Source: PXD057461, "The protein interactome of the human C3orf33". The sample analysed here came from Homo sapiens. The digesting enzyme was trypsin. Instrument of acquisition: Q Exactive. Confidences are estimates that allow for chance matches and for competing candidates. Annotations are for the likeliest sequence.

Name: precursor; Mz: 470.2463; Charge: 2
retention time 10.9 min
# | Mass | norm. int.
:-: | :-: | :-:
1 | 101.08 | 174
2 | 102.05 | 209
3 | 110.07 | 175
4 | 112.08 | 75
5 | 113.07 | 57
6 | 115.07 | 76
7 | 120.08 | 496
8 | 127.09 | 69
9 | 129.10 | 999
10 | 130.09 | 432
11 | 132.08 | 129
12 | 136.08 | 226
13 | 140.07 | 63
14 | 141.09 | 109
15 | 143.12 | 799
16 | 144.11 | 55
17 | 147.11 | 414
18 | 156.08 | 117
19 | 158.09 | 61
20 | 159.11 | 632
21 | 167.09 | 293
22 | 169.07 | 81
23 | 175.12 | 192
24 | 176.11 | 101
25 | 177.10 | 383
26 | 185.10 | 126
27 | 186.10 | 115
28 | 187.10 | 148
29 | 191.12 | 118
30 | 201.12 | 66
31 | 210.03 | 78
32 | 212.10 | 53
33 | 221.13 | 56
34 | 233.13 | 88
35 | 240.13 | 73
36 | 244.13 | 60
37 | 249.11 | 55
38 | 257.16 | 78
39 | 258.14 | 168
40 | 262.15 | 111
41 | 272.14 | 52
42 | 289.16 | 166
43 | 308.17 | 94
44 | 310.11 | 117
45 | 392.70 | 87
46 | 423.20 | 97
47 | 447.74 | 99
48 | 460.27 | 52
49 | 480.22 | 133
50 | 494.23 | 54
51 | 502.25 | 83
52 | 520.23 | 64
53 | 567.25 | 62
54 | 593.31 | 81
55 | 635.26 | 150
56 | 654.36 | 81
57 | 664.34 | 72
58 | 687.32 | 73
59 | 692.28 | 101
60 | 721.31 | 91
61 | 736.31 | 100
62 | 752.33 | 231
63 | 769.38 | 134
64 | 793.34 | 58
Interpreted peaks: y1 +K (147.11); y4 +LAE (460.27); y7 +GDH (769.38); b4 (480.22); b5 +L (593.31); b6 +A (664.34); y1-NH3 (130.09); y2-H2O (258.14); a1 (143.12); internal-GDH (310.11); internal-GDHL (423.20); imm(E) (102.05); imm(H) (110.07)
Interpretation: (+57.02)-LGDHLAEK (weak); else LGDH(+57.02)LAEK (very weak)
The peaks do not settle the modification site.